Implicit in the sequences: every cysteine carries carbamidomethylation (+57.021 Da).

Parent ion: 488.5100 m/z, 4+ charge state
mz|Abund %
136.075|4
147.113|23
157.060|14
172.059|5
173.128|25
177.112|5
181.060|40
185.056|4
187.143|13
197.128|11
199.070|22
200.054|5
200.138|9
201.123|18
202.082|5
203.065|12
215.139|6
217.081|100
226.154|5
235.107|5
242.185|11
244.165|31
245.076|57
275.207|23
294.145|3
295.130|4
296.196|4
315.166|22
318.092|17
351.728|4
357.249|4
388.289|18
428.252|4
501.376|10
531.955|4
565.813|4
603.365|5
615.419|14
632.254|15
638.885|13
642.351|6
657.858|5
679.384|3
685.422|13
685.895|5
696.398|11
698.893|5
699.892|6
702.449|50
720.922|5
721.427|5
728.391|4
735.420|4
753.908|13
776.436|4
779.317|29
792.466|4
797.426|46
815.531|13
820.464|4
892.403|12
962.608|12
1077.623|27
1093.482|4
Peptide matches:
1) DEISDDAKDFISNLLKK (very likely, 90%)
PTMs: none; Elemental formula: C85H139N21O31; Monoisotopic mass: 1949.9946 Da; Precursor mass error: +8.3 ppm; Protein match: Myosin light chain kinase, smooth muscle (MYLK, Q15746); Protein positions: 1686-1702; Taxon: Homo sapiens; Measured neutral mass: 1950.011 Da
Fragment ions: y1 at 147.113, IS-CO internal at 173.128, SD-H2O internal at 185.056, AK internal at 200.138, IS internal at 201.123, SN internal at 202.082, SD internal at 203.065, a2 at 217.081, LK internal at 242.185, b2 at 245.076, y2 at 275.207, DAK internal at 315.166, SDD internal at 318.092, y6^2 at 351.728, y3 at 388.289, ISNL internal at 428.252, y4 at 501.376, y14^3 at 531.955, y10^2 at 603.365, y5 at 615.419, y11^2 at 638.885, y6-NH3 at 685.422, y12^2 at 696.398, y6 at 702.449, y13^2 at 753.908, y14^2 at 797.426, y7 at 815.531, y8 at 962.608, y9 at 1077.623

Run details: Source species: Homo sapiens. The sample: material: saphenous vein tissue; clinical group: varicose vein; extract: 4 M guanidine hydrochloride extract. Precursor fragmentation: HCD.